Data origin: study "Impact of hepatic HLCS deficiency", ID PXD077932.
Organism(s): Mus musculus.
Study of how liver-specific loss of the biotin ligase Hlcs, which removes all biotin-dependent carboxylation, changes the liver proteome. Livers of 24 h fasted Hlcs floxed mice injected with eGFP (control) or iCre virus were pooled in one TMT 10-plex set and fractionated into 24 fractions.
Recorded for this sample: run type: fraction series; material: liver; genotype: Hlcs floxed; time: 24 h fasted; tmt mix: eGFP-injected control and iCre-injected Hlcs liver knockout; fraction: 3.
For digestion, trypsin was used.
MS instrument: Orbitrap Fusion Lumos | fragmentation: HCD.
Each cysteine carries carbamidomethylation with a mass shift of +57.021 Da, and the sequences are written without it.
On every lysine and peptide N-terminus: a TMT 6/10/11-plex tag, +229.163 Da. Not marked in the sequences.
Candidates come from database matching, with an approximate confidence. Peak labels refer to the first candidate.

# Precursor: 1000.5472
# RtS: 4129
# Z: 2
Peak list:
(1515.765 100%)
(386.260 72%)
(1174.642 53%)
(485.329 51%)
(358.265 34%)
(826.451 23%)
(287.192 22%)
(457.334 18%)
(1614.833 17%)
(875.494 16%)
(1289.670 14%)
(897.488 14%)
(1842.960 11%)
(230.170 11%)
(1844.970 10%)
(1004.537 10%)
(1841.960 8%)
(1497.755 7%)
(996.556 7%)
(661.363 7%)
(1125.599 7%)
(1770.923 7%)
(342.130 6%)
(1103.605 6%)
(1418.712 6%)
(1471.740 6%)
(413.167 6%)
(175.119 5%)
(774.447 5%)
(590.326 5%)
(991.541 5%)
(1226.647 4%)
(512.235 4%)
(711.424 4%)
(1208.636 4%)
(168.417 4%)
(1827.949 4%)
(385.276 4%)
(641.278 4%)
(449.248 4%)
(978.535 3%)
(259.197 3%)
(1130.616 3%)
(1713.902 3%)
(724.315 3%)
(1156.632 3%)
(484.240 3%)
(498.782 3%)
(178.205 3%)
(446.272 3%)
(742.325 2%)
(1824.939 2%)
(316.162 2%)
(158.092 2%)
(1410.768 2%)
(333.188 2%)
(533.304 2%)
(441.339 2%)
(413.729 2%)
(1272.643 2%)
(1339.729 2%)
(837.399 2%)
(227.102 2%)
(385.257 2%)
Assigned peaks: 158.092: y1-NH3, 175.119: y1, 227.102: int. PE, 230.170: intact tag, 259.197: a1, 287.192: b1, 316.162: y3-NH3, 333.188: y3, 342.130: int. PED, 358.265: a2, 386.260: b2, 413.167: int. PEDA, 446.272: y4, 457.334: a3, 485.329: b3, 512.235: int. PEDAV, 533.304: y5, 590.326: y6, 641.278: int. PEDAVE, 661.363: y7, 711.424: b5, 774.447: y8, 826.451: b6, 875.494: y9, 897.488: b7, 991.541: p-H2O²⁺, 996.556: b8, 1004.537: y10, 1103.605: y11, 1125.599: b9, 1156.632: y12-H2O, 1174.642: y12, 1208.636: b10-H2O, 1226.647: b10, 1272.643: y13-NH3, 1289.670: y13, 1339.729: b11, 1410.768: b12, 1418.712: y14, 1497.755: y15-H2O, 1515.765: y15, 1614.833: y16, 1713.902: y17
Sequence: GVVPEDAVETLAGSLGTR 99%
Modifications: only the fixed ones
Elemental formula: C83[13C]4H147N22[15N]O30
Theoretical neutral mass: 1999.0789 Da
Matched intensity: 87%
Bond coverage: 16 of 17
Precursor neutral mass: 1999.080 Da